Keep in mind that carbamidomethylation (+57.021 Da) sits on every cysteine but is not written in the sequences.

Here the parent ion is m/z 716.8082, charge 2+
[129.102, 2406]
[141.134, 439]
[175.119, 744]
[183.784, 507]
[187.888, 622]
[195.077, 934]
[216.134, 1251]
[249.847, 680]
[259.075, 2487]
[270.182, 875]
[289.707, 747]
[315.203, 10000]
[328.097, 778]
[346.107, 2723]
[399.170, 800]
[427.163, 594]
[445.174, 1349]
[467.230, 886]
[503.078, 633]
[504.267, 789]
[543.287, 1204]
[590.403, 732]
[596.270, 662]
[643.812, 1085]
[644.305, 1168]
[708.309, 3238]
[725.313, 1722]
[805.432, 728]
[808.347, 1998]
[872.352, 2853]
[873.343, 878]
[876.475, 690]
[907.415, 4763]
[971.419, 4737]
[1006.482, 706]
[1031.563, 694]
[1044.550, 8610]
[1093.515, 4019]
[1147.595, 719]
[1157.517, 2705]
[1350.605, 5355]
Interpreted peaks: y1 = 175.12 | y3 = 467.23 | y4 = 596.27 | y5 = 725.31 | y6 = 872.35 | y7 = 971.42 | y9 = 1157.52 | b6 = 708.31 | y6-CH4SO = 808.35 | y7-CH4SO = 907.42 | y8-CH4SO = 1006.48 | y9-CH4SO = 1093.52 | b2-NH3 = 259.08 | b3-NH3 = 346.11 | b4-NH3 = 445.17
Best match: QM[Oxidation]SVVM[Oxidation]EEYER
Probability: 0.99
Modified residues: oxidation on M2 and oxidation on M6
Formula: C58H93N15O23S2
Calculated mass: 1431.6010 Da
Bond coverage: 7 of 10
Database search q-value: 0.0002
Observed mass: 1431.602 Da
Order taken from the database: Q1-M2, S3-V4, Y9-E10

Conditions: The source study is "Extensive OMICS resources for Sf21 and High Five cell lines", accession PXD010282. The study's record names Spodoptera frugiperda and Trichoplusia ni. The sample: strain: High Five; material: cells; extract: tryptic peptides, high pH reversed-phase prefractionated; method: MaxQuant Andromeda peak list, HCD FTMS. Peptides were generated by digestion with trypsin. Where isotope peaks gave a fragment's charge, it was converted to its singly charged m/z.